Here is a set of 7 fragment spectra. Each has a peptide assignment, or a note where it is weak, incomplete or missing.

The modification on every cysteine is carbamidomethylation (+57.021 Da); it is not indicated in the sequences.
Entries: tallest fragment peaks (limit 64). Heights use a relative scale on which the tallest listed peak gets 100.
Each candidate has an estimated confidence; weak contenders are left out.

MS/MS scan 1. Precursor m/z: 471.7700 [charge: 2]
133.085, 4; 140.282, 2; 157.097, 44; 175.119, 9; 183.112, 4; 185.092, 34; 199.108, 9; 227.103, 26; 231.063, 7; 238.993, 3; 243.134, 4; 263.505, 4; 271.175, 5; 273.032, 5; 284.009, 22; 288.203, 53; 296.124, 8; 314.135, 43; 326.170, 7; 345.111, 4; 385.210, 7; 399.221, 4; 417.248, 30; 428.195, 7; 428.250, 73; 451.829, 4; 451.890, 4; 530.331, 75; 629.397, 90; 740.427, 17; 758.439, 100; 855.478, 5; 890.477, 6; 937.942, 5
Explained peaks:
- 175.119: y1+ +R
- 288.203: y2+ +L
- 417.248: y3+ +E
- 530.331: y4+ +L
- 629.397: y5+ +V
- 758.439: y6+ +E
- 428.250: y7++ +P
- 185.092: b2+ +SP
- 314.135: b3+ +E
- 271.175: y2-NH3+
- 740.427: y6-H2O+
- 296.124: b3-H2O+
- 157.097: a2+
- 199.108: int(PE-CO)
- 227.103: int(PE)
- 243.134: int(LE)
- 326.170: int(PEV)
Proposed peptides: {"SPEVLELR": 0.90}
Mods: none
Elemental formula: C41H71N11O14
Explained intensity: 87%
Bonds covered: 7 of 7

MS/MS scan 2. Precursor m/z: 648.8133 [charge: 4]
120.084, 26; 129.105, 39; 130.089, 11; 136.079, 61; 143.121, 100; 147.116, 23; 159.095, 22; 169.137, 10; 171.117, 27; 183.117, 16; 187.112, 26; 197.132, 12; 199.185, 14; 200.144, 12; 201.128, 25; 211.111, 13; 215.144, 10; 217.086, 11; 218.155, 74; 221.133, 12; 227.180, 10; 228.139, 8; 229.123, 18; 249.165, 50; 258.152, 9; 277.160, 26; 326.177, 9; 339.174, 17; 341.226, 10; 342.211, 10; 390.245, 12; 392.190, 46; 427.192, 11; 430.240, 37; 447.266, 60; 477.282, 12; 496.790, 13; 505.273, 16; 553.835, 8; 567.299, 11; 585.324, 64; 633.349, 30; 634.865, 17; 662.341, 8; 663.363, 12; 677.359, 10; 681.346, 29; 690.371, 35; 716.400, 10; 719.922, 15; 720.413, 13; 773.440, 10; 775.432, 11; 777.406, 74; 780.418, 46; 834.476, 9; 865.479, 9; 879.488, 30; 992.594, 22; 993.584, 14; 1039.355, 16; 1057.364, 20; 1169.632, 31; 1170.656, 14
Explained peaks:
- 567.299: y5+
- 634.865: y11++
- 120.084: Imm-F
- 136.079: Imm-Y
Proposed peptides: {"(+42.01)-GISTFTDEDNAMYLLVVNHPDAK": 0.60}

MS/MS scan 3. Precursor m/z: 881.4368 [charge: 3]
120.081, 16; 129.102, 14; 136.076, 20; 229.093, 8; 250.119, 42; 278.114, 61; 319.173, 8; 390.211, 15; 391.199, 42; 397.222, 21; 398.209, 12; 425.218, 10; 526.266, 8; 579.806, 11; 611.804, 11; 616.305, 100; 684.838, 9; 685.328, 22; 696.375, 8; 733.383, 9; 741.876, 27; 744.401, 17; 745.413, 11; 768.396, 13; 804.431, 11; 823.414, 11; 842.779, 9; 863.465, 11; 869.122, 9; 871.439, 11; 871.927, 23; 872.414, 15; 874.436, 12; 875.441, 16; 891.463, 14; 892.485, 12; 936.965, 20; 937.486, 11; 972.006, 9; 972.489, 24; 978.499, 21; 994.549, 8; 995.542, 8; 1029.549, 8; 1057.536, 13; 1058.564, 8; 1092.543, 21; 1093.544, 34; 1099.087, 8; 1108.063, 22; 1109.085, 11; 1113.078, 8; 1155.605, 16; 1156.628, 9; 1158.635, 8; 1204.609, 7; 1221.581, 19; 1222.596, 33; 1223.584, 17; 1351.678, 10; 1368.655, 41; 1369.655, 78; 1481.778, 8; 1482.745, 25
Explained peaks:
- 319.173: y3+ +GSR
- 390.211: y4+ +A
- 616.305: y6+ +PE
- 744.401: y7+ +K
- 891.463: y8+ +F
- 978.499: y9+ +S
- 1092.543: y10+ +N
- 1221.581: y11+ +E
- 1368.655: y12+ +F
- 684.838: y12++
- 874.436: y8-NH3+
- 1155.605: y21-NH3++
- 875.441: precursor-H2O+++
- 391.199: int(LNY)
- 120.081: Imm-F
- 136.076: Imm-Y
Proposed peptides: {"(+43.01)-GNTLTGLALNYIFENSFKPEAGSR": 0.90}
Mods: carbamylation on the N-terminus
Elemental formula: C117H180N32O38
Explained intensity: 33%
Bonds covered: 9 of 23

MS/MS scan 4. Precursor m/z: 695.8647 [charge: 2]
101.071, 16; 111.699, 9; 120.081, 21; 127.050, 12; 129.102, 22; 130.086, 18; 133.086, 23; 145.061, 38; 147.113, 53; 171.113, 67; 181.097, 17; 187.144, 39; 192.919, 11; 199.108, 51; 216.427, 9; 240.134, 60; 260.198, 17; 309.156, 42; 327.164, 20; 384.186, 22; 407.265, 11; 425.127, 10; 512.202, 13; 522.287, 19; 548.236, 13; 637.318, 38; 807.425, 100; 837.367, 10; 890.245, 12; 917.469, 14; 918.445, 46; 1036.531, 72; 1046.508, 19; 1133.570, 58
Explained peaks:
- 147.113: y1+ +K
- 260.198: y2+ +L
- 407.265: y3+ +F
- 522.287: y4+ +D
- 637.318: y5+ +D
- 807.425: y7+ +GI
- 1036.531: y9+ +TQ
- 145.061: b1+ +(+43.01)-T
- 129.102: y1-H2O+
- 130.086: y1-NH3+
- 917.469: y8-H2O+
- 240.134: b2-H2O+
- 171.113: int(GI)
- 181.097: int(PT-H2O)
- 199.108: int(PT)
- 309.156: int(PTQ-H2O)
- 327.164: int(PTQ)
- 384.186: int(PTQG)
- 101.071: Imm-Q
- 120.081: Imm-F
Proposed peptides: {"(+43.01)-TLPTQGIDDFLK": 0.99}
Mods: carbamylation on the N-terminus
Elemental formula: C62H99N15O21
Explained intensity: 72%
Bonds covered: 8 of 11

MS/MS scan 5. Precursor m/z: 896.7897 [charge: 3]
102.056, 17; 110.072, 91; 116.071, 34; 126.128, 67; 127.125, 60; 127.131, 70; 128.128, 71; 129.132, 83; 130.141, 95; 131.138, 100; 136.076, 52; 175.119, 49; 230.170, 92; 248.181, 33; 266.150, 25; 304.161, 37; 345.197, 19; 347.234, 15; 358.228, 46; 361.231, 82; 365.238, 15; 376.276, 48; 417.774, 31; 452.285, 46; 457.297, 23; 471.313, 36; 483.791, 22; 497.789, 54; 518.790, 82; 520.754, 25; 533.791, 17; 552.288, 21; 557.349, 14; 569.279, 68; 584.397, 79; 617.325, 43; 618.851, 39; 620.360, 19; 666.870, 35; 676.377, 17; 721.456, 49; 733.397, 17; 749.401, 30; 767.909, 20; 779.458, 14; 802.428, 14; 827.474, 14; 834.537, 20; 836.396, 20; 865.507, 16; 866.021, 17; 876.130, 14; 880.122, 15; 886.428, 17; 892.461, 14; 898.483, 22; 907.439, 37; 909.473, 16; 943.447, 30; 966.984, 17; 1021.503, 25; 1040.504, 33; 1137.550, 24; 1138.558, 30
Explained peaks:
- 175.119: y1+ +R
- 304.161: y2+ +E
- 617.325: y5+ +LAE
- 886.428: y8+ +PGD
- 943.447: y9+ +G
- 1040.504: y10+ +P
- 520.754: y10++
- 1137.550: y11+ +P
- 569.279: y11++
- 102.056: Imm-E
- 110.072: Imm-H
- 1138.558: y11+ 13C
Proposed peptides: {"TKQLLHLCLQDGGSPPGPGDLAEER": 0.90}
Mods: only the fixed ones
Elemental formula: C114H186N34O39S
Explained intensity: 19%
Bonds covered: 7 of 24

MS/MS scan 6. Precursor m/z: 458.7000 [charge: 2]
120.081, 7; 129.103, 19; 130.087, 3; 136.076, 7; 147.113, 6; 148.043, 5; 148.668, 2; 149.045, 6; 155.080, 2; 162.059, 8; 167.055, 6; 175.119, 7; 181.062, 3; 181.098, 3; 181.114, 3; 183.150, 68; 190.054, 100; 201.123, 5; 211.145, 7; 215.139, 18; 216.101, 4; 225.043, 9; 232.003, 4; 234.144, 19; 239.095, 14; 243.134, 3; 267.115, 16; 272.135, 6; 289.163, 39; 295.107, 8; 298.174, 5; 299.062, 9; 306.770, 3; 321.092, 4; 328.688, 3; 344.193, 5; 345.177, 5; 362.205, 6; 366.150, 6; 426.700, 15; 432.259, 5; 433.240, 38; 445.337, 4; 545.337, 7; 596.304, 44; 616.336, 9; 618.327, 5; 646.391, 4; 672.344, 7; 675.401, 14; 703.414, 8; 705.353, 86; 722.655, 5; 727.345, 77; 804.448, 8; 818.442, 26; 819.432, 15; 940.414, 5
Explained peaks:
- 147.113: y1+ +K
- 234.144: y2+ +S
- 362.205: y3+ +Q
- 433.240: y4+ +A
- 596.304: y5+ +Y
- 727.345: y6+ +M
- 190.054: b1+ +(+42.01)-M(+15.99)
- 321.092: b2+ +M
- 129.103: y1-H2O+
- 130.087: y1-NH3+
- 344.193: y3-H2O+
- 345.177: y3-NH3+
- 162.059: a1+
- 426.700: precursor-CH4SO++
- 366.150: int(MYA)
- 136.076: Imm-Y
Proposed peptides: {"(+42.01)-M(+15.99)MYAQSK": 0.99}
Mods: acetylation on the N-terminus and oxidation on M1
Elemental formula: C38H61N9O13S2
Explained intensity: 44%
Bonds covered: 6 of 6

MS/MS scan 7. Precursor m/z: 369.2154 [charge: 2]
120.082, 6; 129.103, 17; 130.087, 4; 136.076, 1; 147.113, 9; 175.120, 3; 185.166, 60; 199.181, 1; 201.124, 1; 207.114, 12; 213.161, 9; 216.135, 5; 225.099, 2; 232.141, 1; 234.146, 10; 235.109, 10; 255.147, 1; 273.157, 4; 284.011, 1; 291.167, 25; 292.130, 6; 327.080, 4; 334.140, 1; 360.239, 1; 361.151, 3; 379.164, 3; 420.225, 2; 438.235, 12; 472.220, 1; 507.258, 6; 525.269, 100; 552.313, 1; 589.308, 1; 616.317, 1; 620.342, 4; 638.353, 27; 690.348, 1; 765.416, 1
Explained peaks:
- 147.113: y1+ +K
- 234.146: y2+ +S
- 291.167: y3+ +G
- 438.235: y4+ +F
- 525.269: y5+ +S
- 638.353: y6+ +I
- 213.161: b2+ +VI
- 129.103: y1-H2O+
- 130.087: y1-NH3+
- 216.135: y2-H2O+
- 273.157: y3-H2O+
- 420.225: y4-H2O+
- 507.258: y5-H2O+
- 620.342: y6-H2O+
- 185.166: a2+
- 201.124: int(IS)
- 207.114: int(SF-CO)
- 235.109: int(SF)
- 292.130: int(SFG)
- 379.164: int(SFGS)
- 120.082: Imm-F
Proposed peptides: {"VISFGSK": 0.99}
Mods: none
Elemental formula: C34H56N8O10
Explained intensity: 92%
Bonds covered: 6 of 6

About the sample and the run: Taxon: Homo sapiens. Fragmentation: HCD.